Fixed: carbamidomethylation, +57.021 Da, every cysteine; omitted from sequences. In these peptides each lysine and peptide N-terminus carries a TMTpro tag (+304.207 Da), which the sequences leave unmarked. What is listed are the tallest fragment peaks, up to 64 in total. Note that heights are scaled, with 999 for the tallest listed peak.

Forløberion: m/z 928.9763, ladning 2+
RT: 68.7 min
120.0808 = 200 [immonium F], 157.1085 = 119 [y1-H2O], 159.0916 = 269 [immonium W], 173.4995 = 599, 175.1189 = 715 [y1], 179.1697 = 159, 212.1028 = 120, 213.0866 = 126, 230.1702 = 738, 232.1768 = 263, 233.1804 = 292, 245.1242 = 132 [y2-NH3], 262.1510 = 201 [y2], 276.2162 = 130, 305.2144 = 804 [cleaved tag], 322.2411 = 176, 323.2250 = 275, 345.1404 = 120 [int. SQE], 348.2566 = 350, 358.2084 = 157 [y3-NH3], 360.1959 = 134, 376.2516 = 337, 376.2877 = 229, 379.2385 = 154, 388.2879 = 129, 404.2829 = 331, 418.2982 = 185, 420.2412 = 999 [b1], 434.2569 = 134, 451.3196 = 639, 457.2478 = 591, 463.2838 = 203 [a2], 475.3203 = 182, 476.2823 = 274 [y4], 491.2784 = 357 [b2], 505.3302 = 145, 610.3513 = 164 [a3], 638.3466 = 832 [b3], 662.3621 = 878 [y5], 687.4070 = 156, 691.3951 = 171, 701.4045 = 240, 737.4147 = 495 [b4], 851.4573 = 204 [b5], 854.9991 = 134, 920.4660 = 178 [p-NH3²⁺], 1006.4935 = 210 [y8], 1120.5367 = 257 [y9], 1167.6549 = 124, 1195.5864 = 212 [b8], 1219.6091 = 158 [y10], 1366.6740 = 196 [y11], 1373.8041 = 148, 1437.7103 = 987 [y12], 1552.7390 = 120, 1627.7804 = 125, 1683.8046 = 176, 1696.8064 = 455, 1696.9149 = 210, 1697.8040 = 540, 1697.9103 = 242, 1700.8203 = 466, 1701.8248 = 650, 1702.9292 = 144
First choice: DAFVNSQEWTLSR
Est. probability: 0.99
Mass error: -0.5 ppm | Explained intensity: 47% | Taxon: Rattus norvegicus | Observed mass: 1855.938 Da

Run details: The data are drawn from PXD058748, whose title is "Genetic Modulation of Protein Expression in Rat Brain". Sampled organism(s): Rattus norvegicus. Sample details: material: whole brain. The proteins had been digested by trypsin. Instrument used: Orbitrap Fusion. Fragmentation used: HCD.